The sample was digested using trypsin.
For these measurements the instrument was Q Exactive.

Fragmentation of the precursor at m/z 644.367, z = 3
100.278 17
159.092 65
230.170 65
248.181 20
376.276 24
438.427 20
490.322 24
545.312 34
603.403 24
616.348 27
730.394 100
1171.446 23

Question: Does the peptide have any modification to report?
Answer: Yes. The peptide carries the following: a TMT 6/10/11-plex tag on the N-terminus and a TMT 6/10/11-plex tag on K13.

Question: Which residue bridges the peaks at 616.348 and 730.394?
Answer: The interval measures 114.046 and matches asparagine (N), residue mass 114.043.

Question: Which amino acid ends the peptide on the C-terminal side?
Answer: K (lysine).

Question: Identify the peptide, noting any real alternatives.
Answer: [TMT6plex]-SDIANILDWALNK[TMT6plex]
Match probability: 99%
Alternative assignments: nothing close

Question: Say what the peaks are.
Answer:
immonium W: 159.092
intact tag: 230.170
y1: 376.276
y2: 490.322
b3: 545.312
y3: 603.403
b4: 616.348
b5: 730.394

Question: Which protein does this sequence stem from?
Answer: Activator 1 subunit 5 (rfc5, Q6DRK4), residues 239 to 251.

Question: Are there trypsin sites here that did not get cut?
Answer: It has none.